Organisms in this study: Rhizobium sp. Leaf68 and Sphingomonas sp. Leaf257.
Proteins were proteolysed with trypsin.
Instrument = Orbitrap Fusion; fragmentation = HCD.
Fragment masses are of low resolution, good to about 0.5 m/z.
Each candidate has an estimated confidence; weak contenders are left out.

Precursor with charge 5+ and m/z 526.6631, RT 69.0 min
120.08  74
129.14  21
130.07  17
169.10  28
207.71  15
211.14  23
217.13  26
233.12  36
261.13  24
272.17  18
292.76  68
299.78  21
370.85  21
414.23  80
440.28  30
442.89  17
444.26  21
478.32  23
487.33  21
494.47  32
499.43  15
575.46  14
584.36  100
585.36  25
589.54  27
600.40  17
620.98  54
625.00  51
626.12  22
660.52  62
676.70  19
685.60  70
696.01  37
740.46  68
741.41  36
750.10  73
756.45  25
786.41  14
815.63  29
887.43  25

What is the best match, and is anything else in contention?
1) ARPDWNFLMEEGGEIKGDPSKPR [99%]

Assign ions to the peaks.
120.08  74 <imm F>
129.14  21 <unassigned>
130.07  17 <unassigned>
169.10  28 <unassigned>
207.71  15 <unassigned>
211.14  23 <b_2-NH3+>
217.13  26 <unassigned>
233.12  36 <unassigned>
261.13  24 <unassigned>
272.17  18 <y_2+>
292.76  68 <y_5++>
299.78  21 <unassigned>
370.85  21 <b_6++>
414.23  80 <y_12+++>
440.28  30 <b_4+>
442.89  17 <y_8++>
444.26  21 <b_7++>
478.32  23 <unassigned>
487.33  21 <y_4+>
494.47  32 <unassigned>
499.43  15 <y_9++>
575.46  14 <unassigned>
584.36  100 <y_5+>
585.36  25 <y_5+ iso1>
589.54  27 <unassigned>
600.40  17 <unassigned>
620.98  54 <y_12++>
625.00  51 <unassigned>
626.12  22 <unassigned>
660.52  62 <unassigned>
676.70  19 <unassigned>
685.60  70 <y_13++>
696.01  37 <unassigned>
740.46  68 <b_6+>
741.41  36 <b_6+ iso1>
750.10  73 <y_14++>
756.45  25 <y_7+>
786.41  14 <unassigned>
815.63  29 <y_15++>
887.43  25 <b_7+>

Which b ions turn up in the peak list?
b4, b6 and b7.

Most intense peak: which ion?
The ion at m/z 584.36 is y_5+, corresponding to the last 5 residues (PSKPR), charge 1+.